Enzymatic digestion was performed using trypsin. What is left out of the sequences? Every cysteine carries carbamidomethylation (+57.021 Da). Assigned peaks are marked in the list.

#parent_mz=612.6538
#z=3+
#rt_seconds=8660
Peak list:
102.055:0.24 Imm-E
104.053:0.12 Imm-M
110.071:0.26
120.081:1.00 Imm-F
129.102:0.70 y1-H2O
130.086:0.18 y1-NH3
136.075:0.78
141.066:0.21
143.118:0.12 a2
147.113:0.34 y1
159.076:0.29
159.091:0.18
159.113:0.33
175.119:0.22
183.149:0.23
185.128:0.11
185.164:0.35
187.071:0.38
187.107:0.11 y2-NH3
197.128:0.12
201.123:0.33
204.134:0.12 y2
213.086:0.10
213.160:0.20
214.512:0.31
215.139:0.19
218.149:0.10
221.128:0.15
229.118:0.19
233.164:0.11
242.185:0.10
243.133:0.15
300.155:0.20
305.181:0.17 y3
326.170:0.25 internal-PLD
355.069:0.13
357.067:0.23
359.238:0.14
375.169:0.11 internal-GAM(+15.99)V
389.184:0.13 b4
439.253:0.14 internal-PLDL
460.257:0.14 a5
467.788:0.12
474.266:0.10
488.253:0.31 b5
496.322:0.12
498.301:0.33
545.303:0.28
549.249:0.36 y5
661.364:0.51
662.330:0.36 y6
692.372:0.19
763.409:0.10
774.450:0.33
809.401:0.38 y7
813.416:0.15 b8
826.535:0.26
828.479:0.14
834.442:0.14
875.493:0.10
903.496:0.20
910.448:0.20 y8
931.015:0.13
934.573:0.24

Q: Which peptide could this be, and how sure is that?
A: {"LGAM(+15.99)VPLDLTFIDETGK": "99%"}
Looks chimeric with: RLLDYLEPDLIHVLK, 3+, precursor 613.03. Ions: y4 (496.322) | b4 (498.301) | b5 (661.364) | b6 (774.450) | b7 (903.496) | y8 (934.573)